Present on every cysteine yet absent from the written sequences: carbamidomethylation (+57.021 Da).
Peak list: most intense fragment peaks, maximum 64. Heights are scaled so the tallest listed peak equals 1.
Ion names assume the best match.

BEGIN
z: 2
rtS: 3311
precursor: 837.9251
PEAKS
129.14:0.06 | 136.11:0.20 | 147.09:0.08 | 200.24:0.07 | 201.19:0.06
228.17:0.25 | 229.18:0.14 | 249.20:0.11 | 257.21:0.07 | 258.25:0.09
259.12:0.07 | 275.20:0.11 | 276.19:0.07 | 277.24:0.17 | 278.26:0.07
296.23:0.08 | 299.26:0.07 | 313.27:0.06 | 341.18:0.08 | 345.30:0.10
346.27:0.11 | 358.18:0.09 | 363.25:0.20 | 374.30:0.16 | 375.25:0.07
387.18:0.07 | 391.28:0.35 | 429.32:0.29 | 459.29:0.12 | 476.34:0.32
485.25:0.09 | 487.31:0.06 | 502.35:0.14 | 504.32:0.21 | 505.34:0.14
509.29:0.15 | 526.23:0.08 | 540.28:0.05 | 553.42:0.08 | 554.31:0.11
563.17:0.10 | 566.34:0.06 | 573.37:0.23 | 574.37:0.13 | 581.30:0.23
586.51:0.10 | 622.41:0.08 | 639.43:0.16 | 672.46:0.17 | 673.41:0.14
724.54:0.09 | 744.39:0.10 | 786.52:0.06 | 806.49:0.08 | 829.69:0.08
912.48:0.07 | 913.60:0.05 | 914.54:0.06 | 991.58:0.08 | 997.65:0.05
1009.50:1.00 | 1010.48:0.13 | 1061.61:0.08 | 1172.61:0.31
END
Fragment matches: 147.09 = y1, 275.20 = y2, 374.30 = y3, 502.35 = y4, 573.37 = y5, 672.46 = y6, 229.18 = b2, 358.18 = b3, 487.31 = b4, 129.14 = y1-H2O, 257.21 = y2-H2O, 258.25 = y2-NH3, 485.25 = y4-NH3, 341.18 = b3-NH3, 744.39 = b6-H2O, 459.29 = a4
What it could be: {"IDEEQM(ox)QIVAQVQK": "confident"}
Modified residues: oxidation on M6 | Elemental formula: C70H119N19O26S | Mass error: +3.7 ppm | Intensity explained: 21% | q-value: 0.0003 | Species: Salmonella phage | Order not fixed by the main ion series: I1-D2, Q5-I8

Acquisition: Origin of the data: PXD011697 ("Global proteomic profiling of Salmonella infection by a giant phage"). The sample comes from Salmonella phage SPN3US. The sample: material: cells; medium: M9CA medium with glucose. The protein sample was treated with trypsin for digestion. Which instrument? Orbitrap Fusion Lumos. Fragment m/z values are accurate only to about 0.5.